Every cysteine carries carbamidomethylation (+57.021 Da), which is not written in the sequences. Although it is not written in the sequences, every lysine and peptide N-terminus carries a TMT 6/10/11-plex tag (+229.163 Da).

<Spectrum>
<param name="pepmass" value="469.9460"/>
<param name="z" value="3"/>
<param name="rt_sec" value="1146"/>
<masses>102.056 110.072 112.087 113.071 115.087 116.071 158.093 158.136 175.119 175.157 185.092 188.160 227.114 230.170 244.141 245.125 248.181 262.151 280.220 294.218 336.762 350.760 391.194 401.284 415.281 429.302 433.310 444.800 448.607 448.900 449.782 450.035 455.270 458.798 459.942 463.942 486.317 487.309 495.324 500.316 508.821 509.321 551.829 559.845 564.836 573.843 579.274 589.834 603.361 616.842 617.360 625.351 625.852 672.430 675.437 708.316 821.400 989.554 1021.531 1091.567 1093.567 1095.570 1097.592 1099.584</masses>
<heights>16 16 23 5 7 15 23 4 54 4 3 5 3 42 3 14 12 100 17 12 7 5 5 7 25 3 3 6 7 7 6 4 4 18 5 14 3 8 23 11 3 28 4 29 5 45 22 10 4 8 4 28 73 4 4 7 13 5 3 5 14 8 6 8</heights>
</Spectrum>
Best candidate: KLESTESR (almost certain, 99%)
Chemical formula: C54[13C]8H108N14[15N]2O20
Calculated monoisotopic mass: 1406.8135 Da
From protein: Prelamin-A/C (LMNA, P02545)
Organism: Homo sapiens
Observed mass: 1406.816 Da
Stretches of unproven order: none
Interpreted peaks: 102.056 [immonium E], 112.087 [immonium R-NH3], 158.093 [y1-NH3], 175.119 [y1], 230.170 [intact tag], 244.141 [y2-H2O], 245.125 [y2-NH3], 262.151 [y2], 294.218 [b1 2+], 350.760 [b2 2+], 391.194 [y3], 415.281 [b3 2+], 458.798 [b4 2+], 463.942 [precursor-H2O 3+], 500.316 [b5-H2O 2+], 509.321 [b5 2+], 564.836 [b6-H2O 2+], 573.843 [b6 2+], 579.274 [y5], 617.360 [b7 2+], 708.316 [y6], 821.400 [y7]

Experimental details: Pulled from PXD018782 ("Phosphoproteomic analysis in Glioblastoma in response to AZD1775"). The sample was sourced from Homo sapiens. Digestion was done with trypsin. Ion dissociation was performed by HCD.